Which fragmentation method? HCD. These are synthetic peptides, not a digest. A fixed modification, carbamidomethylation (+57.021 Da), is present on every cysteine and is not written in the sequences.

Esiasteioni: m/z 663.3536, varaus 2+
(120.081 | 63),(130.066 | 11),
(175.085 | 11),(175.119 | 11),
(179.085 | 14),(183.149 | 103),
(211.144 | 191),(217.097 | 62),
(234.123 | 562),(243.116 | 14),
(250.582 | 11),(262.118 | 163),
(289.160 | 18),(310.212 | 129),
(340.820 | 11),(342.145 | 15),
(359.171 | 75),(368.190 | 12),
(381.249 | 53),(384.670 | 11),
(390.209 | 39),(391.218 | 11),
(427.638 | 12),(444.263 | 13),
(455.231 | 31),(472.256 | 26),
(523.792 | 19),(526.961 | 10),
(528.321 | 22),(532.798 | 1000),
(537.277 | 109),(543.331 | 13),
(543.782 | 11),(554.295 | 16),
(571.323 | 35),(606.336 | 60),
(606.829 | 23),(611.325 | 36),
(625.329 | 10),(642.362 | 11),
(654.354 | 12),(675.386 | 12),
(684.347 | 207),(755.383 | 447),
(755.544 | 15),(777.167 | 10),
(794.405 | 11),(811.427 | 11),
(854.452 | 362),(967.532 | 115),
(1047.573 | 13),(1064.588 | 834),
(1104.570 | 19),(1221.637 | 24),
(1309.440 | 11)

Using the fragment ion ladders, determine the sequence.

The precursor is at m/z 663.3536, its charge is 2+, and its neutral mass is 1324.693 Da.

y ions read from the C-terminal end; the starting point is water plus a proton (19.018):
y1 175.119: +156.101 = R
y2 289.160: +114.041 = N
y3 390.209: +101.049 = T
y4 537.277: +147.068 = F
y5 684.347: +147.070 = F
y6 755.383: +71.036 = A
y7 854.452: +99.069 = V
y8 967.532: +113.080 = L/I
y9 1064.588: +97.056 = P
Mass difference, last y ion to MH+: 261.11 = possibly F + N (order not shown)

The b series goes from the N-terminus, and its starting value is a proton (1.007):
b2 262.118: +261.111 = possibly F + N (order not shown)
b3 359.171: +97.053 = P
b4 472.256: +113.085 = L/I
b5 571.323: +99.067 = V
b6 642.362: +71.039 = A

These steps get as far as (261.111 Da)PLVAFFTNR, leaving the gaps open. Leu and Ile weigh the same, so both are written L.

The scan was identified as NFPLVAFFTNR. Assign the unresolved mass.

261.111: NF, 261.111 by calculation
Peptide mass: 1324.693 Da (calculated).

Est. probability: 99%
Peak annotations: y1 at 175.119; y2 at 289.160; y3 at 390.209; y4 at 537.277; y5 at 684.347; y6 at 755.383; y7 at 854.452; y8 at 967.532; y9 at 1064.588; y9^2 at 532.798; y10^2 at 606.336; b2 at 262.118; b3 at 359.171; b4 at 472.256; b5 at 571.323; b6 at 642.362; y9-H2O^2 at 523.792; b3-NH3 at 342.145; b4-NH3 at 455.231; b5-NH3 at 554.295; b6-NH3 at 625.329; a2 at 234.123; a4 at 444.263; a5 at 543.331; parent-H2O^2 at 654.354; internal PL-CO at 183.149; internal PL at 211.144; internal PLV at 310.212; internal PLVA at 381.249; internal PLVAF at 528.321; internal PLVAFF at 675.386; F immonium at 120.081